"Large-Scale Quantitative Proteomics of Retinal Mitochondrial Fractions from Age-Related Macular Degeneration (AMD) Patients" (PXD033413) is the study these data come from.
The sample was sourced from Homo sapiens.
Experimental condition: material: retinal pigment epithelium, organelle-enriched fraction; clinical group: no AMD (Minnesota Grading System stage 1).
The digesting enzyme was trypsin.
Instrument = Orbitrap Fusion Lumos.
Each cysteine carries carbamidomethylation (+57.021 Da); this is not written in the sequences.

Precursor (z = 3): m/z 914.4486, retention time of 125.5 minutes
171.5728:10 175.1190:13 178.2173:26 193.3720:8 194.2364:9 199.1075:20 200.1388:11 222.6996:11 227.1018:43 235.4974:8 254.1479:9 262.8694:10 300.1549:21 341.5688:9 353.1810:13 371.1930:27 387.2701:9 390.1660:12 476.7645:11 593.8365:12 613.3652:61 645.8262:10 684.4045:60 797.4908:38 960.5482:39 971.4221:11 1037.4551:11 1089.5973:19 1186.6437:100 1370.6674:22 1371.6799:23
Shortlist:
* EGIAISDTTTTFCGTPEYLAPEVIR (confidence 0.90)
PTMs: only the fixed ones
Molecular formula: C120H189N29O42S
Error: -0.9 ppm
Share of listed intensity explained: 71%
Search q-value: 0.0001
Protein match: Serine/threonine-protein kinase Sgk3 (SGK3, Q96BR1)
Observed mass: 2740.324 Da
Residues the ladder does not order: E1-I3, I5-T15, P21-E22, V23-I24
Fragment annotation:
175.12  y1
199.11  internal-TP
227.10  internal-PE
300.15  b3
353.18  b4-H2O
371.19  b4
387.27  y3
390.17  internal-PEY
593.84  y10(2+)
613.37  y5
684.40  y6
797.49  y7
960.55  y8
1089.60  y9
1186.64  y10